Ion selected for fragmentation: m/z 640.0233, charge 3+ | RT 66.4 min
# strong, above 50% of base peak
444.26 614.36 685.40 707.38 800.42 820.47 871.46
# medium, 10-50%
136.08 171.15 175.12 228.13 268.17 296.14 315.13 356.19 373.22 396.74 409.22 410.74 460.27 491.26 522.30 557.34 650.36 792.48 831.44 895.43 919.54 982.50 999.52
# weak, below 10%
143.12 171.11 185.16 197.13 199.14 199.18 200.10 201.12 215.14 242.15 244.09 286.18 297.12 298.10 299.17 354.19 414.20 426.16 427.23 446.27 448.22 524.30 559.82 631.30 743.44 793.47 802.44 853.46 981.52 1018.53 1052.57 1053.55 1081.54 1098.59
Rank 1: SAHLIQGLVQADAGLAPTR
ID confidence: 99%
Elemental formula: C83H140N26O26
Monoisotopic mass: 1917.0432 Da
Precursor mass error: +2.5 ppm
Share of listed intensity explained: 81%
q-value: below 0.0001
Source protein: Glycosyl transferase, group 1 (Pden_1803, A1B306)
Observed mass: 1917.048 Da
Order not fixed by the main ion series: S1-H3, P17-T18
Fragment assignments:
y1	175.12
y3	373.22
y4	444.26
y5	557.34
y6	614.36
y7	685.40
y8	800.42
y9	871.46
y10	999.52
y11	1098.59
b3	296.14
b4	409.22
b5	522.30
b6	650.36
b7	707.38
b7 2+	354.19
b8	820.47
b8 2+	410.74
b9	919.54
b9 2+	460.27
b10 2+	524.30
b11 2+	559.82
y3-NH3	356.19
y4-NH3	427.23
y6-NH3 2+	299.17
y9-H2O	853.46
y10-H2O	981.52
y10-NH3	982.50
y10-H2O 2+	491.26
int GL-CO	143.12
int GL	171.11
int QA	200.10
int VQ	228.13
int IQ	242.15
int DAG	244.09
int QAD	315.13
int VQAD	414.20

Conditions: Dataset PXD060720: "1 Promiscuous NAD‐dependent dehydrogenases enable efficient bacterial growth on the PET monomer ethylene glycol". The origin of the sample is Paracoccus denitrificans SD1. Sample conditions: material: cells. Digested with trypsin. Fragmentation: HCD; instrument: Orbitrap Exploris 480.